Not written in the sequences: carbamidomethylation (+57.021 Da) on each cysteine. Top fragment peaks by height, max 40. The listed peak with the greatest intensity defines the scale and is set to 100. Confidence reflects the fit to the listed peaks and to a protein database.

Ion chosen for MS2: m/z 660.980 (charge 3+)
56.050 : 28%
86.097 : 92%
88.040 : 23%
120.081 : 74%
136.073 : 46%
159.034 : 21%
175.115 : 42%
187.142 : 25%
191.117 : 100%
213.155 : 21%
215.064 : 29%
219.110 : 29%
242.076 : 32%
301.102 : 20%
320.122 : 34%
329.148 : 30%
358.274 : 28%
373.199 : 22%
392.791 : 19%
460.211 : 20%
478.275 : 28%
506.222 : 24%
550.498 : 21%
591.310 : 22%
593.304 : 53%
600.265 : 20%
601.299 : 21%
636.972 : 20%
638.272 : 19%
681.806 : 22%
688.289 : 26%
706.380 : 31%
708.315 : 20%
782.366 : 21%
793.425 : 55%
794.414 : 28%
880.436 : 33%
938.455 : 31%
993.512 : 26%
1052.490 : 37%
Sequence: AFTEGIYFDGSSIDGFVR
How sure: confident, 99%
Formula: C91H129N21O29
Intensity explained: 57%
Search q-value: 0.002
Protein: Glutamine synthetase 3 (glnA3, I3R176)
Location: 55-72
Observed mass: 1979.918 Da
Residues whose order the peaks leave open: A1-F2, T3-G5, D9-G10, G15-V17
Fragment annotation:
56.050 : 28% (n/a)
86.097 : 92% (imm(L/I))
88.040 : 23% (n/a)
120.081 : 74% (imm(F))
136.073 : 46% (imm(Y))
159.034 : 21% (n/a)
175.115 : 42% (y1)
187.142 : 25% (n/a)
191.117 : 100% (a2)
213.155 : 21% (n/a)
215.064 : 29% (n/a)
219.110 : 29% (b2)
242.076 : 32% (n/a)
301.102 : 20% (n/a)
320.122 : 34% (int. FDG)
329.148 : 30% (n/a)
358.274 : 28% (n/a)
373.199 : 22% (n/a)
392.791 : 19% (n/a)
460.211 : 20% (n/a)
478.275 : 28% (y4)
506.222 : 24% (b5)
550.498 : 21% (n/a)
591.310 : 22% (n/a)
593.304 : 53% (y5)
600.265 : 20% (n/a)
601.299 : 21% (b6-18)
636.972 : 20% (n/a)
638.272 : 19% (n/a)
681.806 : 22% (y12^2+)
688.289 : 26% (n/a)
706.380 : 31% (y6)
708.315 : 20% (n/a)
782.366 : 21% (b7)
793.425 : 55% (y7)
794.414 : 28% (n/a)
880.436 : 33% (y8)
938.455 : 31% (n/a)
993.512 : 26% (n/a)
1052.490 : 37% (y10)

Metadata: This one is from Haloferax mediterranei ATCC 33500. Sample conditions: strain: R-4 (ATCC 33500); material: membrane fraction (detergent micelles); genotype: wild type; treatment: anaerobic with 50 mM nitrate (denitrifying); time: 6 days anaerobic incubation; medium: 20% salt water with 0.5% yeast extract; extract: Triton X-100 solubilised membrane proteins; method: reversed-phase peptide LC, positive ESI QTOF, Auto MS/MS. Enzyme: trypsin. Precursors were fragmented using CID.